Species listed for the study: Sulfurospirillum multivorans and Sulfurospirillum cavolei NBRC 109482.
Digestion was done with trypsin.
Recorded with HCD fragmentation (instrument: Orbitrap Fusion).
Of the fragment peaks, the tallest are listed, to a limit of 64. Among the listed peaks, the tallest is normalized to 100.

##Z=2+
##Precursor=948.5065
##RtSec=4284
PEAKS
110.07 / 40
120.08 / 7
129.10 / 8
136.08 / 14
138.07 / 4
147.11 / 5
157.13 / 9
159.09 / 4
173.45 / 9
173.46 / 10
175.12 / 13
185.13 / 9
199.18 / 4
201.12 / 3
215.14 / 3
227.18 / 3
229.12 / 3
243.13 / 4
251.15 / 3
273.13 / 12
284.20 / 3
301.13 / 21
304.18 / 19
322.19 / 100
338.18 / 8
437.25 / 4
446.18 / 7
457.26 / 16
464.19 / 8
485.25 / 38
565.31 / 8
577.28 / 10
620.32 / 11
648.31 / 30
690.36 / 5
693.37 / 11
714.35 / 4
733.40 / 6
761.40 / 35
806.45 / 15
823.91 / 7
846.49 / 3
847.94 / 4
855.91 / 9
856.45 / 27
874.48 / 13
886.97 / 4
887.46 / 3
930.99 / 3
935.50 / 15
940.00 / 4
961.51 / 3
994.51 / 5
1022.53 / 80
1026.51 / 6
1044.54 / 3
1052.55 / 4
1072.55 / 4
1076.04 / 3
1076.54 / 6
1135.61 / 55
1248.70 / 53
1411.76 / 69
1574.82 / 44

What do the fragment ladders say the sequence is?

Given a precursor m/z of 948.5065 and a charge of 2+, the neutral mass equals 1894.998 Da.

Beginning at water plus a proton (19.018), read the y ions from the C-terminus:
y1 175.12: +156.10 = R
y2 338.18: +163.06 = Y
y3 437.25: +99.07 = V
y4 565.31: +128.06 = Q
y5 693.37: +128.06 = Q
y6 806.45: +113.08 = L/I
y7 935.50: +129.05 = E
y8 1022.53: +87.03 = S
y9 1135.61: +113.08 = L/I
y10 1248.70: +113.09 = L/I
y11 1411.76: +163.06 = Y
y12 1574.82: +163.06 = Y
Gap from the last y ion to MH+: 321.19 = an open gap

For the b series, read from the N-terminus and start from a proton (1.007):
b2 185.13: +184.12 = a gap consistent with A + L/I
b3 322.19: +137.06 = H
b4 485.25: +163.06 = Y
b5 648.31: +163.06 = Y
b6 761.40: +113.09 = L/I
b7 874.48: +113.08 = L/I
b8 961.51: +87.03 = S

So far the sequence reads <184.12>HYYLLSELQQVYR, with masses in place of the unread parts. Each L may be isoleucine.

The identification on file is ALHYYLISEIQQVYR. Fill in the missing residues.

AL weighs 184.121, for the gap of 184.12.
Peptide mass: 1894.994 Da (calculated).

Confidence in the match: 99%
Peak labels:
- 175.12: y1
- 338.18: y2
- 437.25: y3
- 565.31: y4
- 693.37: y5
- 806.45: y6
- 935.50: y7
- 1022.53: y8
- 1135.61: y9
- 1248.70: y10
- 1411.76: y11
- 1574.82: y12
- 856.45: y13^2
- 185.13: b2
- 322.19: b3
- 485.25: b4
- 648.31: b5
- 761.40: b6
- 874.48: b7
- 961.51: b8
- 304.18: b3-H2O
- 1072.55: b9-H2O
- 157.13: a2
- 457.26: a4
- 620.32: a5
- 733.40: a6
- 846.49: a7
- 940.00: precursor-NH3^2
- 199.18: int. LI-CO
- 201.12: int. IS
- 215.14: int. EI-CO
- 227.18: int. LI
- 243.13: int. EI
- 251.15: int. LH
- 273.13: int. HY-CO
- 301.13: int. HY
- 464.19: int. HYY
- 577.28: int. LHYY
- 110.07: imm H
- 136.08: imm Y